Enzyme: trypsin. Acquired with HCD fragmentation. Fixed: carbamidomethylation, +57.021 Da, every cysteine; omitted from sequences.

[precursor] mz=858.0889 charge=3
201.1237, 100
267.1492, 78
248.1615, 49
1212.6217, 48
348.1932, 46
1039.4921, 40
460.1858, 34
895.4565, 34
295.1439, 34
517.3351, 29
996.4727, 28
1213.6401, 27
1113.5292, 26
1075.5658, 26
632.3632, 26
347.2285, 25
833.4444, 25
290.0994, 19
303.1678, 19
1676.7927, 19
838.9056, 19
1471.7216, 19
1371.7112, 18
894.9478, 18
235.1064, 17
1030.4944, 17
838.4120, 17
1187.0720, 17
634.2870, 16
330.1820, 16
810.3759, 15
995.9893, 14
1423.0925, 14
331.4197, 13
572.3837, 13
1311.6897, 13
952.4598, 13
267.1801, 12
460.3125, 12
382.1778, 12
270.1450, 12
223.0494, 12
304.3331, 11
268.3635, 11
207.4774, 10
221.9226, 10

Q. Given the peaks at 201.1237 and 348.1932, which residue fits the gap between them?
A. The spacing of 147.0695 matches phenylalanine (F), whose residue mass is 147.0684.

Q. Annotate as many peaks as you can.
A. y2 = 248.1615, y3 = 347.2285, y4 = 460.3125, y5 = 517.3351, y6 = 632.3632, y8 = 833.4444, y10 = 1075.5658, y11 = 1212.6217, y12 = 1311.6897, y13 = 1471.7216, y15++ = 838.4120, y16++ = 894.9478, y17++ = 952.4598, y18++ = 995.9893, y19++ = 1039.4921, b2 = 201.1237, b3 = 348.1932, b20++ = 1113.5292, y19-H2O++ = 1030.4944, b3-H2O = 330.1820, int. FS = 235.1064, int. FF-CO = 267.1492, int. SSD = 290.0994, int. FF = 295.1439, int. FFS = 382.1778, y16++ M+1 = 895.4565

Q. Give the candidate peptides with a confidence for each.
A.
- SLFFSSDIGFCVHELSNN(+0.98)GIVTK	0.98